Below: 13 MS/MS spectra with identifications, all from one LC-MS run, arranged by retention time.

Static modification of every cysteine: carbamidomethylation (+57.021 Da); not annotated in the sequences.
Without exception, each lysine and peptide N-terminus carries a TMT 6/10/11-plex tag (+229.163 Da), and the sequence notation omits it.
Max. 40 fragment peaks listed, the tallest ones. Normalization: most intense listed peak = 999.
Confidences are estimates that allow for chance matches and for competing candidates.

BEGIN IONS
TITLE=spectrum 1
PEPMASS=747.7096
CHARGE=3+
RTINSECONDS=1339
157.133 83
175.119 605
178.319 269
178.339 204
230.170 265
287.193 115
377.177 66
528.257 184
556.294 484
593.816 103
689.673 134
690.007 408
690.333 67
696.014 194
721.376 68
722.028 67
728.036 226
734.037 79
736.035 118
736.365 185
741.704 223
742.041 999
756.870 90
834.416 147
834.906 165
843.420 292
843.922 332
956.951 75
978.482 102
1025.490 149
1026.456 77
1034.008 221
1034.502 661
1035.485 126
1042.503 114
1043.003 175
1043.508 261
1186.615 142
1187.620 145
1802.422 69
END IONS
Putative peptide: GPGDGGNRDHWKESDR (good)
Peak assignments: 175.119 is y1, 377.177 is y3, 1186.615 is y7, 593.816 is y7^2, 843.420 is y12^2, 287.193 is b1, 556.294 is b4, 528.257 is b9^2, 1034.008 is b15^2, 834.416 is y12-18^2, 834.906 is y12-17^2, 1025.490 is b15-17^2, 741.704 is prec-18^3, 742.041 is prec-17^3, 230.170 is tag ion, 843.922 is y12^2+i, 1187.620 is y7+i

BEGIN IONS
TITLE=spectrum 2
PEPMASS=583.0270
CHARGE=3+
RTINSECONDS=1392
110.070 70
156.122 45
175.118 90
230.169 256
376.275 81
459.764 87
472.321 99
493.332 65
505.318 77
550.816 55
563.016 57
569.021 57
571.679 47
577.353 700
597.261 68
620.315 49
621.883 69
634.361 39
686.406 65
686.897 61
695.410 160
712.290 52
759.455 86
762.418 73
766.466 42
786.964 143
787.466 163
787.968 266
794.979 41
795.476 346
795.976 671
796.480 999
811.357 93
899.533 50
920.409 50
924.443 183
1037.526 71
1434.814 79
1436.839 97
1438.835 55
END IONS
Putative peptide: KIERQEEK (good)
Peak assignments: 376.275 is y1, 505.318 is y2, 634.361 is y3, 762.418 is y4, 459.764 is y5^2, 493.332 is b4^2, 621.883 is b6^2, 686.406 is b7^2, 577.353 is prec-17^3, 230.169 is tag ion

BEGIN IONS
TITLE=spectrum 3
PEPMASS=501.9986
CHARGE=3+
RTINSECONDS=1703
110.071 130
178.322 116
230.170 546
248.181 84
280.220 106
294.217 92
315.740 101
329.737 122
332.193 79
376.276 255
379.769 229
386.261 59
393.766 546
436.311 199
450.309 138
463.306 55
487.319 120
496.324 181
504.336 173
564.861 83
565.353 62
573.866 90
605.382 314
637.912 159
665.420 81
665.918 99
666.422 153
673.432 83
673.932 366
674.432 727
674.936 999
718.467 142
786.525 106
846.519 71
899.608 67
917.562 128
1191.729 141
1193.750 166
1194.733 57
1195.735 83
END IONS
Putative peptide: KAQTQLK (good)
Peak assignments: 376.276 is y1, 718.467 is y4, 846.519 is y5, 917.562 is y6, 294.217 is b1^2, 329.737 is b2^2, 786.525 is b3, 393.766 is b3^2, 564.861 is b6^2, 496.324 is prec-17^3, 230.170 is tag ion

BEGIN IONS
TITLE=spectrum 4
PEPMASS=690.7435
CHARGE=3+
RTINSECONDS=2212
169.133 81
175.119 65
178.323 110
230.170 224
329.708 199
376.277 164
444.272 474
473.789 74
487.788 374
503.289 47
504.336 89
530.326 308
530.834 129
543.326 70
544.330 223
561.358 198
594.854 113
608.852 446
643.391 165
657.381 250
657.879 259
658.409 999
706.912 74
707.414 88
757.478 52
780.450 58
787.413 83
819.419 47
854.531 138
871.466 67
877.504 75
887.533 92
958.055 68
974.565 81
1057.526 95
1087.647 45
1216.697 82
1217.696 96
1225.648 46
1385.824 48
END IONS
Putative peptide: KGQDSIEPVPGQK (firm)
Peak assignments: 376.277 is y1, 504.336 is y2, 561.358 is y3, 658.409 is y4, 329.708 is y4^2, 757.478 is y5, 854.531 is y6, 887.533 is b4, 444.272 is b4^2, 974.565 is b5, 487.788 is b5^2, 1087.647 is b6, 544.330 is b6^2, 1216.697 is b7, 608.852 is b7^2, 657.381 is b8^2, 706.912 is b9^2, 230.170 is tag ion, 657.879 is b8^2+i, 707.414 is b9^2+i, 1217.696 is b7+i

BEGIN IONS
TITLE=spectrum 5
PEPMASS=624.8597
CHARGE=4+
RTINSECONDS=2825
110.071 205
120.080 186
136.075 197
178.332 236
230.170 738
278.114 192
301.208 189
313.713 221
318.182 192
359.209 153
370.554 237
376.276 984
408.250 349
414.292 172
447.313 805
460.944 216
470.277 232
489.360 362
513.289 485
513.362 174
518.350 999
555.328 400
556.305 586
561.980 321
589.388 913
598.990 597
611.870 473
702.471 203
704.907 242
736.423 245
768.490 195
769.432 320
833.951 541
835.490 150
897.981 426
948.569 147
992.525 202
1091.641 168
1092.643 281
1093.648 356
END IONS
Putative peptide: EQHQKLWEEQLAAAK (firm)
Peak assignments: 376.276 is y1, 447.313 is y2, 518.350 is y3, 589.388 is y4, 702.471 is y5, 359.209 is b1, 555.328 is b5^2, 370.554 is b5^3, 611.870 is b6^2, 408.250 is b6^3, 704.907 is b7^2, 470.277 is b7^3, 769.432 is b8^2, 513.289 is b8^3, 833.951 is b9^2, 556.305 is b9^3, 897.981 is b10^2, 598.990 is b10^3, 1091.641 is b5-18, 110.071 is imm. H, 230.170 is tag ion

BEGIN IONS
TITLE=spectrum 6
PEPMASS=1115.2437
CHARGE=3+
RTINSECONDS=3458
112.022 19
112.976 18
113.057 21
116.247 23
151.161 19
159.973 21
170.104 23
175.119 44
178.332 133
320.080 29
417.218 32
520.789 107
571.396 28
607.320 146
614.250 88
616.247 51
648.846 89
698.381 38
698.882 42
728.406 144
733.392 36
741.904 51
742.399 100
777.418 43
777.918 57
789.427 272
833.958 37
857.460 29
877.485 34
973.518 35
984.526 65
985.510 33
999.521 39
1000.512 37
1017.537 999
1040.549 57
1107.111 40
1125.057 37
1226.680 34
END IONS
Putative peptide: RQPNISDQQVSALSYSDQIQQPLTNQR (good)
Peak assignments: 175.119 is y1, 417.218 is y3, 728.406 is y6, 984.526 is y8, 520.789 is b7^2, 648.846 is b9^2, 698.381 is b10^2, 741.904 is b11^2, 777.418 is b12^2, 833.958 is b13^2, 877.485 is b14^2, 733.392 is b11-17^2, 698.882 is b10^2+i, 777.918 is b12^2+i

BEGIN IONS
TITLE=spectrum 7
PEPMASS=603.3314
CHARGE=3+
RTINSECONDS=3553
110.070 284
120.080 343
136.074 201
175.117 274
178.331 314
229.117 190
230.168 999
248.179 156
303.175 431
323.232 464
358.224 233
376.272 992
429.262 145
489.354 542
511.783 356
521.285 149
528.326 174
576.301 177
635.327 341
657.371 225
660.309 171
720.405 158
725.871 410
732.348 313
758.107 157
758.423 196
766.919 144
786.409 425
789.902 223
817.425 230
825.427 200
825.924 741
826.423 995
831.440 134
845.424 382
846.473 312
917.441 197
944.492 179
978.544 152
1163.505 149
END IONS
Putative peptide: QAVEEMMDRIK (firm)
Peak assignments: 376.272 is y1, 489.354 is y2, 323.232 is y3^2, 511.783 is y6^2, 576.301 is y7^2, 725.871 is y10^2, 358.224 is b1, 429.262 is b2, 528.326 is b3, 657.371 is b4, 786.409 is b5, 917.441 is b6, 1163.505 is b8, 660.309 is b9^2, 230.168 is tag ion

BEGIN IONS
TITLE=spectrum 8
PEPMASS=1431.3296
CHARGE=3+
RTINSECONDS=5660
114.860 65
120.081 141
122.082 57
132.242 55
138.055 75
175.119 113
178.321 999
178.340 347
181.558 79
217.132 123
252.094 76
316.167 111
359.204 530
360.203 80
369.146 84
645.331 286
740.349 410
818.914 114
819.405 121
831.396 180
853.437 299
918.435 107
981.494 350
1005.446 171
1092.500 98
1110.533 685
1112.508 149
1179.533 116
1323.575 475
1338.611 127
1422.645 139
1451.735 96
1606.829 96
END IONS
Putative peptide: MYTDIQEPMLNAAQEQFGGNPFASVGSSSSSGEGTQPSR (good)
Peak assignments: 175.119 is y1, 359.204 is y3, 645.331 is y6, 831.396 is y8, 918.435 is y9, 1005.446 is y10, 1092.500 is y11, 1179.533 is y12, 1323.575 is y14, 1422.645 is y15, 740.349 is b4, 853.437 is b5, 981.494 is b6, 1110.533 is b7, 1338.611 is b9, 1451.735 is b10, 316.167 is internal PFA, 120.081 is imm. F

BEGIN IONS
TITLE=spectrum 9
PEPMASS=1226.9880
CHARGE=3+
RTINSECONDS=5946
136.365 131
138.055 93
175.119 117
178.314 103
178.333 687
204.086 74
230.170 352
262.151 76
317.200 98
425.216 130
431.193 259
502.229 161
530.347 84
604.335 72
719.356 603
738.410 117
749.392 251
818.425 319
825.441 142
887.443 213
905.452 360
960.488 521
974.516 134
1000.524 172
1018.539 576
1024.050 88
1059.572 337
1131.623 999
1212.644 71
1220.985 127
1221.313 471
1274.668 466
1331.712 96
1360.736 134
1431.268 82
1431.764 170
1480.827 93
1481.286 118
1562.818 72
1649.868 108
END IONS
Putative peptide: SWTDVSLLPAFDAVGQLSSGTKPNPQVYSR (firm)
Peak assignments: 175.119 is y1, 262.151 is y2, 425.216 is y3, 749.392 is y6, 960.488 is y8, 738.410 is y11^2, 1562.818 is y12, 1649.868 is y13, 825.441 is y13^2, 974.516 is y16^2, 1024.050 is y17^2, 1059.572 is y18^2, 1274.668 is y22^2, 1431.268 is y25^2, 1480.827 is y26^2, 317.200 is b1, 604.335 is b3, 719.356 is b4, 818.425 is b5, 905.452 is b6, 1018.539 is b7, 1131.623 is b8, 887.443 is b6-18, 1000.524 is b7-18, 1220.985 is prec-18^3, 1221.313 is prec-17^3, 431.193 is internal PAFD, 502.229 is internal WTDV, 230.170 is tag ion, 1431.764 is y25^2+i

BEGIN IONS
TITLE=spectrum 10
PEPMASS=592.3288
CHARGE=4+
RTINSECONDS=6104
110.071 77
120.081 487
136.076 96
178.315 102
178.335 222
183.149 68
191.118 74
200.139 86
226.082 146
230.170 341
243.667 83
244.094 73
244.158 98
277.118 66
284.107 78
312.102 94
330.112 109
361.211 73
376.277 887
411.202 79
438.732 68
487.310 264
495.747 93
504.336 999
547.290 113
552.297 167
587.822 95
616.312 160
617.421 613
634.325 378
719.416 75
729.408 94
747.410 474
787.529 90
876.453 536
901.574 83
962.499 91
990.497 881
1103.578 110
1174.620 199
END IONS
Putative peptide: MWSIENIAFGSGGGLLQK (firm)
Peak assignments: 376.277 is y1, 504.336 is y2, 617.421 is y3, 787.529 is y5, 901.574 is y7, 361.211 is b1, 547.290 is b2, 634.325 is b3, 747.410 is b4, 876.453 is b5, 990.497 is b6, 1103.578 is b7, 1174.620 is b8, 487.310 is y2-17, 244.158 is y2-17^2, 616.312 is b3-18, 719.416 is a4, 962.499 is a6, 226.082 is internal EN-18, 244.094 is internal EN, 120.081 is imm. F, 230.170 is tag ion

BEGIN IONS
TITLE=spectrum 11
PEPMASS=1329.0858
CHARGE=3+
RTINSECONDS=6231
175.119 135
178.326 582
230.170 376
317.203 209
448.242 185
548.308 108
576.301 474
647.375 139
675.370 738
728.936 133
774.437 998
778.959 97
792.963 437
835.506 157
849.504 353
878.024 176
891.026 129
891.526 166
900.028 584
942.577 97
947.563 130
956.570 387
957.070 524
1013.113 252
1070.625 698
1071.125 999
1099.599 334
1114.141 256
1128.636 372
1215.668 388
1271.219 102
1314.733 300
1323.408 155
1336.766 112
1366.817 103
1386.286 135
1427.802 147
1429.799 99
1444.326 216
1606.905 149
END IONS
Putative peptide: SMQVVPLDKQITIIDSPSFIVSPLNSSSALALR (firm)
Peak assignments: 175.119 is y1, 1128.636 is y11, 1215.668 is y12, 1314.733 is y13, 317.203 is b1, 448.242 is b2, 576.301 is b3, 675.370 is b4, 774.437 is b5, 1099.599 is b8, 728.936 is b9^2, 792.963 is b10^2, 849.504 is b11^2, 900.028 is b12^2, 956.570 is b13^2, 1013.113 is b14^2, 1070.625 is b15^2, 1114.141 is b16^2, 891.026 is b12-18^2, 947.563 is b13-18^2, 548.308 is a3, 647.375 is a4, 1323.408 is prec-17^3, 230.170 is tag ion, 891.526 is b12-18^2+i, 957.070 is b13^2+i, 1071.125 is b15^2+i

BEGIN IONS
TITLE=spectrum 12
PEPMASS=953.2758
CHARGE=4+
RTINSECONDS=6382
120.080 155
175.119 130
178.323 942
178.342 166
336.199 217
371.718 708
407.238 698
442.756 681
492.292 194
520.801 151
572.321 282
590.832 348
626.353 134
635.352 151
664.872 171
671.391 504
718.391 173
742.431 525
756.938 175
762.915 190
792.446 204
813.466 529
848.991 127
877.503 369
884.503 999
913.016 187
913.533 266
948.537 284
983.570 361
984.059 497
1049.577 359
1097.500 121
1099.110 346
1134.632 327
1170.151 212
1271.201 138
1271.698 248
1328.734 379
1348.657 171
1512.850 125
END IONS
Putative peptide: AAEAVAAAVGTGATTAAVMAAAGIAAIGPAKELEAER (firm)
Peak assignments: 175.119 is y1, 1271.698 is y9, 1328.734 is y10, 664.872 is y10^2, 1512.850 is y12, 756.938 is y12^2, 792.446 is y13^2, 848.991 is y14^2, 877.503 is y15^2, 913.016 is y16^2, 948.537 is y17^2, 984.059 is y18^2, 1049.577 is y19^2, 1099.110 is y20^2, 1134.632 is y21^2, 1170.151 is y22^2, 1271.201 is y24^2, 572.321 is b4, 671.391 is b5, 742.431 is b6, 813.466 is b7, 884.503 is b8, 983.570 is b9

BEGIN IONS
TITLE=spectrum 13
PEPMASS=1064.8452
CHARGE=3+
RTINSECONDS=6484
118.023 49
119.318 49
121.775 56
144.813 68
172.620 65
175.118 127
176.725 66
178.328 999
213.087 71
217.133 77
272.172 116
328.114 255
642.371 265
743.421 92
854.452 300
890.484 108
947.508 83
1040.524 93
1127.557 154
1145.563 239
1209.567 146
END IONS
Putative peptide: LLDDGFGM(ox)DPFPDDLTASWPDWALPR (good)
Peak assignments: 175.118 is y1, 272.172 is y2, 642.371 is y5, 854.452 is y7, 1040.524 is y8, 1127.557 is y9, 743.421 is b5, 890.484 is b6, 947.508 is b7, 1209.567 is b9, 1145.563 is b9-64, 213.087 is internal DP, 328.114 is internal PDD

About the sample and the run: The sample was taken from Homo sapiens. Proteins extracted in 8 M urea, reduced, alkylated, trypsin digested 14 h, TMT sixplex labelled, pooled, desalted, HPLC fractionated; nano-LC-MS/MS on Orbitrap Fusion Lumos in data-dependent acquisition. Experimental condition: material: cultured cells. The proteins had been digested by trypsin. Tandem mass spectra were obtained on Orbitrap Fusion Lumos by means of HCD fragmentation.